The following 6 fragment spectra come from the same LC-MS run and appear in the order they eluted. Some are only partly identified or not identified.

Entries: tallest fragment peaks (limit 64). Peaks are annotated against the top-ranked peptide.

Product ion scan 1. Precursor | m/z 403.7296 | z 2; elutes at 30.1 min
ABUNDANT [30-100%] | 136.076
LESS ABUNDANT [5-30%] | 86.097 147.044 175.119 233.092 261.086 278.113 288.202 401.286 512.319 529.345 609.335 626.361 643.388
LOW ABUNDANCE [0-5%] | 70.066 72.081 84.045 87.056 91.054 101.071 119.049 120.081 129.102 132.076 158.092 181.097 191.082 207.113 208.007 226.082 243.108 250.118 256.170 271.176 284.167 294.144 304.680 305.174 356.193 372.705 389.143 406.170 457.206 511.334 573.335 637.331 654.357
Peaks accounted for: {"175.119": "y1 +R", "288.202": "y2 +I", "401.286": "y3 +L", "529.345": "y5 +AG", "643.388": "y6 +N", "278.113": "b2 +YN", "406.170": "b4 +AG", "158.092": "y1-17", "271.176": "y2-17", "512.319": "y5-17", "626.361": "y6-17", "261.086": "b2-17", "389.143": "b4-17", "250.118": "a2", "243.108": "int(NAG)", "356.193": "int(NAGL)", "86.097": "immonium L/I", "87.056": "immonium N", "136.076": "immonium Y"}
Suggested sequence: YNAGLIR
Match confidence: 98%
Monoisotopic mass: 805.4446 Da
Matched intensity: 78%

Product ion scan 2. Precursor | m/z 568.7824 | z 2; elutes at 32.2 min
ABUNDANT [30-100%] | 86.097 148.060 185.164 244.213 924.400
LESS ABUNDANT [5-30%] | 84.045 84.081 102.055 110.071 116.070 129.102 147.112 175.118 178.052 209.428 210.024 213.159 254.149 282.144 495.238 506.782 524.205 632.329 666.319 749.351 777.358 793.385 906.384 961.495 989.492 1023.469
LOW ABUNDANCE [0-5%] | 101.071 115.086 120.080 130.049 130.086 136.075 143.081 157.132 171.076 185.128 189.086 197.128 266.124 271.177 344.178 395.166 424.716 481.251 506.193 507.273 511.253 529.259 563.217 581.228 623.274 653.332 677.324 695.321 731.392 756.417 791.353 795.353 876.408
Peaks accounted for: {"148.060": "y1 +E", "344.178": "y3 +PV", "529.259": "y5 +QG", "666.319": "y6 +H", "795.353": "y7 +E", "924.400": "y8 +E", "1023.469": "y9 +V", "213.159": "b2 +LV", "793.385": "b7", "989.492": "b9 +PV", "130.049": "y1-18", "511.253": "y5-18", "777.358": "y7-18", "906.384": "y8-18", "185.164": "a2", "197.128": "int(PV)", "254.149": "int(GPV)", "266.124": "int(HQ)", "395.166": "int(EHQ)", "524.205": "int(EEHQ)", "84.045": "immonium E-18", "86.097": "immonium L/I", "101.071": "immonium Q", "102.055": "immonium E", "110.071": "immonium H"}
Suggested sequence: LVEEHQGPVE
Match confidence: 99%
Monoisotopic mass: 1135.5510 Da
Matched intensity: 58%

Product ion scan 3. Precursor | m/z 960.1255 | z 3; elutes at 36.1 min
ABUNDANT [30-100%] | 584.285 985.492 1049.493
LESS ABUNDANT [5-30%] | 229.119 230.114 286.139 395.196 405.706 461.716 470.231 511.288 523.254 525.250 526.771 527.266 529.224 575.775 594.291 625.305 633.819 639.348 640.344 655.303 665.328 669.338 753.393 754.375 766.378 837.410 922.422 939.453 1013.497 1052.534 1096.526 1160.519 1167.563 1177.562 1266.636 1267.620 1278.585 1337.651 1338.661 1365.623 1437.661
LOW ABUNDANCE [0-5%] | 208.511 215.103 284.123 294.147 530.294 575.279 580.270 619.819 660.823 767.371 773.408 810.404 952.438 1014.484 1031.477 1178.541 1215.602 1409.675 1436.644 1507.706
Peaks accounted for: {"294.147": "y2 +M[Oxidation]K", "395.196": "y3 +T", "523.254": "y4 +Q", "594.291": "y5 +A", "665.328": "y6 +A", "766.378": "y7 +T", "837.410": "y8 +A", "952.438": "y9 +D", "1049.493": "y10 +P", "525.250": "y10^2", "1177.562": "y11 +Q", "1278.585": "y12 +T", "1365.623": "y13 +S", "1436.644": "y14 +A", "1507.706": "y15 +A", "1096.526": "y21^2", "1160.519": "y22^2 +Q", "1338.661": "y26^2", "530.294": "y5-64", "985.492": "y10-64", "1031.477": "y10-18", "580.270": "y11-18^2", "669.338": "b7-18", "230.114": "int(AAS)", "284.123": "int(PDA)"}
Suggested sequence: AMATALQNGEID[Carbamidomethyl]VAASTQPDATAAQTM[Oxidation]K
Match confidence: 25%
Also possible: AMATALQNGE[Carbamidomethyl]IDVAASTQPDATAAQTM[Oxidation]K (20%); [Carbamidomethyl]-AMATALQNGEIDVAASTQPDATAAQTM[Oxidation]K (15%); AM[Carbamidomethyl]ATALQNGEIDVAASTQPDATAAQTM[Oxidation]K (10%)

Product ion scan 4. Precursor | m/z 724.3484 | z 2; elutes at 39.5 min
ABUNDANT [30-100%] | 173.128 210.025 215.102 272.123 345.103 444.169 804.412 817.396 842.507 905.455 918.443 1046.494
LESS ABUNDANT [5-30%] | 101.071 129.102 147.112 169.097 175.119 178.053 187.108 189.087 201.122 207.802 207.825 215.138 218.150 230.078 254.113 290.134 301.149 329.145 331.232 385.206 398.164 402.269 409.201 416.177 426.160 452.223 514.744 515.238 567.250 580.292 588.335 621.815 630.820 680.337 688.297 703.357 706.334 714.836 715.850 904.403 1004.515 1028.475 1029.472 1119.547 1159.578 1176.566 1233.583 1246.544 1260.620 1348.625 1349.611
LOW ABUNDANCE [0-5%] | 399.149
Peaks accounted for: {"147.112": "y1 +K", "218.150": "y2 +A", "331.232": "y3 +L", "402.269": "y4 +A", "588.335": "y6 +AD", "703.357": "y7 +D", "804.412": "y8 +T", "905.455": "y9 +T", "1004.515": "y10 +V", "1119.547": "y11 +D", "1176.566": "y12 +G", "1233.583": "y13 +G", "1348.625": "y14 +D", "215.102": "b2 +VD", "272.123": "b3 +G", "329.145": "b4 +G", "444.169": "b5 +D", "129.102": "y1-18", "201.122": "y2-17", "254.113": "b3-18", "426.160": "b5-18", "187.108": "a2", "301.149": "a4", "416.177": "a5", "230.078": "int(DGG)", "345.103": "int(DGGD)"}
Suggested sequence: VDGGDVTTDADALAK
Match confidence: 99%
Monoisotopic mass: 1446.6838 Da
Matched intensity: 45%

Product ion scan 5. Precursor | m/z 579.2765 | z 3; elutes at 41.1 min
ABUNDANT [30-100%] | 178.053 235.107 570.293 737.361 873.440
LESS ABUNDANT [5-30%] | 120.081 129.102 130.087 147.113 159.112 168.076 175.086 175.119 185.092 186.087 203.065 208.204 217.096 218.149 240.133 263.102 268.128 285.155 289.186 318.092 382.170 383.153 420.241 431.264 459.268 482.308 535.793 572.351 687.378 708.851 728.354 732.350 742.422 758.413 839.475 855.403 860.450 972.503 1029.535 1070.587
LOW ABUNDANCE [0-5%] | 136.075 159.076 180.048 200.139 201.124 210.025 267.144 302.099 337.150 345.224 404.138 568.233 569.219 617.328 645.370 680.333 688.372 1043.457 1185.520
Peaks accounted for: {"147.113": "y1 +K", "218.149": "y2 +A", "289.186": "y3 +A", "431.264": "y5 +AA", "617.328": "y7 +AD", "732.350": "y8 +D", "860.450": "y9 +K", "1070.587": "y11 +PI", "535.793": "y11^2", "680.333": "y14^2 +SDS", "708.851": "y15^2 +G", "737.361": "y16^2 +G", "263.102": "b2 +DF", "129.102": "y1-18", "130.087": "y1-17", "200.139": "y2-18", "201.124": "y2-17", "728.354": "y16-18^2", "235.107": "a2", "285.155": "int(AAAA)", "302.099": "int(DAD)", "120.081": "immonium F"}
Suggested sequence: DFGGSDSPIKDADAAAAK
Match confidence: 99%
Monoisotopic mass: 1734.8061 Da
Matched intensity: 41%

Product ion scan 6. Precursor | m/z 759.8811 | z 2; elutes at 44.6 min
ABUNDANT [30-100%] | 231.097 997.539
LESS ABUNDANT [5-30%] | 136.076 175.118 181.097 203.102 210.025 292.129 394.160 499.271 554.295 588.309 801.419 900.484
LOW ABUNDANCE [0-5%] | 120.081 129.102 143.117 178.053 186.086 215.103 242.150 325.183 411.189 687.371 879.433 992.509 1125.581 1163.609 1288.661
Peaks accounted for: {"175.118": "y1 +R", "588.309": "y5", "687.371": "y6 +V", "801.419": "y7 +N", "900.484": "y8 +V", "997.539": "y9 +P", "499.271": "y9^2", "1288.661": "y11 +YQ", "231.097": "b2 +TE", "394.160": "b3 +Y", "554.295": "y10-18^2", "203.102": "a2", "292.129": "int(YQ)", "325.183": "int(QPV)", "136.076": "immonium Y"}
Suggested sequence: TEYQPVNVGD[Carbamidomethyl]IAR
Match confidence: 70%

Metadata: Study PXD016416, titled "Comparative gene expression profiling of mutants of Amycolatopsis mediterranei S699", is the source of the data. Organism of origin: Amycolatopsis mediterranei S699. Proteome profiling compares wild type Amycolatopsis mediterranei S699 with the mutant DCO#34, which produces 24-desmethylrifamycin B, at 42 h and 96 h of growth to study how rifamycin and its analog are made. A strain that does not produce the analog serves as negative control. Sample conditions: material: cells. Protease: trypsin. Measured on Q Exactive.